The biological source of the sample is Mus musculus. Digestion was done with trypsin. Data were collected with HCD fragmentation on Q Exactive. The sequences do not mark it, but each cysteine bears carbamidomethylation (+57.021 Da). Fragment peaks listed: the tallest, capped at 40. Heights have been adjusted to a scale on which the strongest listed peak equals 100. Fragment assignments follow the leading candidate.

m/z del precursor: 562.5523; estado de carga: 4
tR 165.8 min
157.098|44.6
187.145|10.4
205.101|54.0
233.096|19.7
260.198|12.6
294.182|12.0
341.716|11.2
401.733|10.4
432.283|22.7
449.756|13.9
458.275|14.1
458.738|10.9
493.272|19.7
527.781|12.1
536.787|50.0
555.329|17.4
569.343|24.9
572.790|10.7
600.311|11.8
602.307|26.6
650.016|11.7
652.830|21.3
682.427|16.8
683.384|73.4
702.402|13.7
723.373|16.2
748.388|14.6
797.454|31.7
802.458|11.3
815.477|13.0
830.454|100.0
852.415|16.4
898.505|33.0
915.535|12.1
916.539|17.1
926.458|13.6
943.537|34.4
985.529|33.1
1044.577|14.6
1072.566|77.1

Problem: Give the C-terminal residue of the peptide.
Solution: K, lysine.

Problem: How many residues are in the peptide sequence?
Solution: 21 residues.

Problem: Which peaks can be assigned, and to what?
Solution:
830.454	b8
1072.566	y10
683.384	b7
205.101	int(TM-CO)
536.787	y10²⁺
943.537	b9
985.529	y9
898.505	y8
797.454	y7
602.307	y11²⁺
569.343	y5
432.283	y4
652.830	y12²⁺
233.096	int(TM)
493.272	y9²⁺
682.427	y6
1044.577	b10
449.756	y8²⁺
260.198	y2
527.781	y10-H2O²⁺
802.458	a8
341.716	y6²⁺

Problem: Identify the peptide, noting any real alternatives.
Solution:
- GAAVRLDFLTMSSTDLHTALK (prob. 99%)

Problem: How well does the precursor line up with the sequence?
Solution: Calc. m/z 562.5505, error +3.2 ppm.